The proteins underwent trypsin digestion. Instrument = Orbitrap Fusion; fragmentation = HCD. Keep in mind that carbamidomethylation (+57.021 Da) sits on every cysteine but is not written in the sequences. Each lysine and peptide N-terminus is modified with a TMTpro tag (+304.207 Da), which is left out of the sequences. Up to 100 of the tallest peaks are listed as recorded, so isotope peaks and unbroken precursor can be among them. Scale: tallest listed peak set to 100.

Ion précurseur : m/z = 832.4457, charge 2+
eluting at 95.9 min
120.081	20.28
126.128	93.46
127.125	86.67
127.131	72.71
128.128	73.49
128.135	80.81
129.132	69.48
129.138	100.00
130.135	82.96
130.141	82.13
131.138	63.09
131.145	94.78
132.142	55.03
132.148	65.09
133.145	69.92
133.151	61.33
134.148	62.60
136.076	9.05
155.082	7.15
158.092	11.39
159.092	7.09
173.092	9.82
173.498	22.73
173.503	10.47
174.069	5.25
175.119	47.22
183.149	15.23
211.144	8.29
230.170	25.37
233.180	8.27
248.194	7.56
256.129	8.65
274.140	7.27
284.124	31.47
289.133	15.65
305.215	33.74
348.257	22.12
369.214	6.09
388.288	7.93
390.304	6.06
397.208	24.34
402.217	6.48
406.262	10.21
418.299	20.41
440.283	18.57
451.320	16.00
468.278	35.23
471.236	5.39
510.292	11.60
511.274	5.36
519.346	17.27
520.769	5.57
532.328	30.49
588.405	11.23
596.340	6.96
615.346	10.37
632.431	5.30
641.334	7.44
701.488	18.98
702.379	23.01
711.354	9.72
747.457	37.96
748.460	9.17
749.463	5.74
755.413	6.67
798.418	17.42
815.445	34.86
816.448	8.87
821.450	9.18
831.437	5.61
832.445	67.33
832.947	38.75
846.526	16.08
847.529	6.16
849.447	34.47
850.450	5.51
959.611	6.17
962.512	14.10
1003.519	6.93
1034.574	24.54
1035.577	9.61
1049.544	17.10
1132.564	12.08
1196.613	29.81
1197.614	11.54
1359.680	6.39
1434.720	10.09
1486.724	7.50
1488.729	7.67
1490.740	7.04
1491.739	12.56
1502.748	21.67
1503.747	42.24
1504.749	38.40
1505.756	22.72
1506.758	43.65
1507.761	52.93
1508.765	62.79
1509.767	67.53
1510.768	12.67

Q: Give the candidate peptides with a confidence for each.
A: YFSFPGELLMR - very strong, 99%

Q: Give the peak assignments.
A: imm F at 120.081, tag reporter at 126.128, tag reporter at 127.125, tag reporter at 127.131, tag reporter at 128.128, tag reporter at 128.135, tag reporter at 129.132, tag reporter at 129.138, tag reporter at 130.135, tag reporter at 130.141, tag reporter at 131.138, tag reporter at 131.145, tag reporter at 132.142, tag reporter at 132.148, tag reporter at 133.145, tag reporter at 133.151, tag reporter at 134.148, imm Y at 136.076, y1-NH3 at 158.092, y1 at 175.119, PGE internal at 284.124, y2-NH3 at 289.133, whole tag at 305.215, PGEL internal at 397.208, y3-NH3 at 402.217, a1 at 440.283, b1 at 468.278, PGELL internal at 510.292, y4 at 532.328, b2 at 615.346, PGELLM internal at 641.334, b3 at 702.379, y7-NH3 at 798.418, y7 at 815.445, y7 iso1 at 816.448, a4 at 821.450, p^2 at 832.445, p^2 iso1 at 832.947, b4 at 849.447, b4 iso1 at 850.450, y8 at 962.512, b6 at 1003.519, y9 at 1049.544, b7 at 1132.564, y10 at 1196.613, y10 iso1 at 1197.614

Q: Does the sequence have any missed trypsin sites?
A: Missed sites: 0.

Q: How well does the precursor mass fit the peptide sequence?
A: Expected m/z 832.4455; deviation +0.2 ppm.